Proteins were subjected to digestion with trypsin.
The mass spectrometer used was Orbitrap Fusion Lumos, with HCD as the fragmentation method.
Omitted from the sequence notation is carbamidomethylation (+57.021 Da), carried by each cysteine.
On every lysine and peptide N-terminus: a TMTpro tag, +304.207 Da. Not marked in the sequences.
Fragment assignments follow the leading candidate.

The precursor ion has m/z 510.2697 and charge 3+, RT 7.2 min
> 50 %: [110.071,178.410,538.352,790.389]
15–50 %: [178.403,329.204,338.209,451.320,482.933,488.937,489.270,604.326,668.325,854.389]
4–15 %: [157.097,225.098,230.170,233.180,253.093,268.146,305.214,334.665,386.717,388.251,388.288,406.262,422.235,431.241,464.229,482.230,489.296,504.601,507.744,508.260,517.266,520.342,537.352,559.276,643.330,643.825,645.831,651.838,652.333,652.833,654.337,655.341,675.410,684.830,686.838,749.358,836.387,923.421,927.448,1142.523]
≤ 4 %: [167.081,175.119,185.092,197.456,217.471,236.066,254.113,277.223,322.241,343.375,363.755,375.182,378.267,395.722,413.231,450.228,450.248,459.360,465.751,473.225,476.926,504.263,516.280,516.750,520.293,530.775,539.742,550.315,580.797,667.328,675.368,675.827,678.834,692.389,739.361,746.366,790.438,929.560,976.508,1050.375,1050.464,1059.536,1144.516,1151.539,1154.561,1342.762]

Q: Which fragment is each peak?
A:
451.320,y1
538.352,y2
675.410,y3
338.209,y3^2
790.438,y4
395.722,y4^2
431.241,y5^2
976.508,y6
375.182,y7^3
406.262,b1
668.325,b3
739.361,b4
854.389,b5
539.742,b7^2
520.342,y2-H2O
329.204,y3-H2O^2
386.717,y4-H2O^2
422.235,y5-H2O^2
1059.536,y7-CH4SO
489.296,b2-CH4SO
604.326,b3-CH4SO
790.389,b5-CH4SO
927.448,b6-CH4SO
378.267,a1
488.937,precursor-CH4SO^3
504.263,precursor-H2O^3
110.071,imm. H
305.214,intact tag
489.270,precursor-CH4SO^3 isotope
504.601,precursor-H2O^3 isotope

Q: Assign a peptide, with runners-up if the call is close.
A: {"TM[+15.9949]DADHSK": 0.99}